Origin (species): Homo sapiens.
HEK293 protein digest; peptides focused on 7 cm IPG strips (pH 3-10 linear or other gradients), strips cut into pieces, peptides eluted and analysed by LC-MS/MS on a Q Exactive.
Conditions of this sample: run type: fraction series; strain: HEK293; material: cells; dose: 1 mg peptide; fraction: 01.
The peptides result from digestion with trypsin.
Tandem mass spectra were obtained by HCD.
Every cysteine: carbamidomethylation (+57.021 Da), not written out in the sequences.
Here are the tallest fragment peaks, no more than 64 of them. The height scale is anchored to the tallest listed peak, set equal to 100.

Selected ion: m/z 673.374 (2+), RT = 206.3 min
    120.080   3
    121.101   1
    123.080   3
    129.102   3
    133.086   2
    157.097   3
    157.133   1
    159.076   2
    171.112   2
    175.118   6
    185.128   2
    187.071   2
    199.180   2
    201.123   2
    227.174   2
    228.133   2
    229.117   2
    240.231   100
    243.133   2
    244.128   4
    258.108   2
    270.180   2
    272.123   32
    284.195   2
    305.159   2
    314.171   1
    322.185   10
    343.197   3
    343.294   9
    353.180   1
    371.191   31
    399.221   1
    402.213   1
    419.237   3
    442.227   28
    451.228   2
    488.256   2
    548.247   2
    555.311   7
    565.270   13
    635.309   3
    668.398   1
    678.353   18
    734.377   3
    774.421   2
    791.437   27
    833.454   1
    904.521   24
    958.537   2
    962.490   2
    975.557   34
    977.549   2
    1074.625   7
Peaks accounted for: {"y8": 975.557, "b2": 272.123, "b3": 371.191, "b4": 442.227, "y6": 791.437, "y7": 904.521, "y5": 678.353, "y4": 565.270, "y2": 322.185, "y9": 1074.625, "b5": 555.311, "y1": 175.118, "a2": 244.128, "a3": 343.197, "F immonium": 120.080, "y2-NH3": 305.159, "internal IVA": 284.195, "internal AI": 185.128, "y8-NH3": 958.537, "y3": 451.228, "internal VA": 171.112, "y4-NH3": 548.247, "internal II-CO": 199.180, "internal LN": 228.133, "internal II": 227.174, "internal AI-CO": 157.133, "b6": 668.398, "b3-H2O": 353.180}
Candidates, best first:
1) [Carbamyl]-DIVAIILNEFR: 0.99
Mods: carbamylation on the N-terminus
Matched intensity: 64%
Bonds covered: 9 of 10
Observed mass: 1344.733 Da
Order not shown by the fragments: D1-I2